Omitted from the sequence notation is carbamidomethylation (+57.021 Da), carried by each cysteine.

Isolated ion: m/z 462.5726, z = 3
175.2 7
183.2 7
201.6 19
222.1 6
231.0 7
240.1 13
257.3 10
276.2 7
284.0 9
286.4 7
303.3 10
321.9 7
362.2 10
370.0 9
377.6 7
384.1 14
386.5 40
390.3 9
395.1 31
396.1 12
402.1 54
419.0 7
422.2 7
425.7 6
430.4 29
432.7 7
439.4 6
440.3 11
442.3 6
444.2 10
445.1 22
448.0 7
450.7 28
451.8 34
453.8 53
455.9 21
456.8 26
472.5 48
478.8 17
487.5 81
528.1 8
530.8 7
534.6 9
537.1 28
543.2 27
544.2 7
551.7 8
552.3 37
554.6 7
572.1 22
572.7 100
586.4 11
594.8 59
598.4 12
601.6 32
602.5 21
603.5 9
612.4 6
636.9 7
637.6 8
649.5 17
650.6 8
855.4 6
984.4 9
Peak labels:
  175.2 y(1) +R
  303.3 y(2) +K
  402.1 y(3) +V
  201.6 y(3)(2+)
  430.4 y(7)(2+)
  487.5 y(8)(2+) +N
  552.3 y(9)(2+) +E
  425.7 y(11)(3+) +AT
  183.2 b(2) +(-nh3)-QA
  284.0 b(3) +T
  598.4 b(6) +ENA
  855.4 b(8) +KE
  984.4 b(9) +E
  395.1 y(6)(2+) or b(4)-H2O
  456.8 prec-H2O(3+)
Possible peptides:
1. (-nh3)-QATENAKEEVKR	very high, 99%
Elemental formula: C57H96N18O22
Precursor error: +0.9 ppm
Intensity explained: 29%
Cleavages seen: 10 of 11
Protein's organism: Mus musculus

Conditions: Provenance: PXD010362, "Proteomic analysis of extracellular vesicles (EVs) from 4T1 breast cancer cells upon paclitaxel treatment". Sample source (organism): Mus musculus. Sample details: strain: 4T1; material: extracellular vesicles; treatment: vehicle (cremophor); time: 72 h; medium: EV-depleted medium with 5% FBS. The mass spectrometer was LTQ Orbitrap Elite. Fragment masses are of low resolution, good to about 0.5 m/z.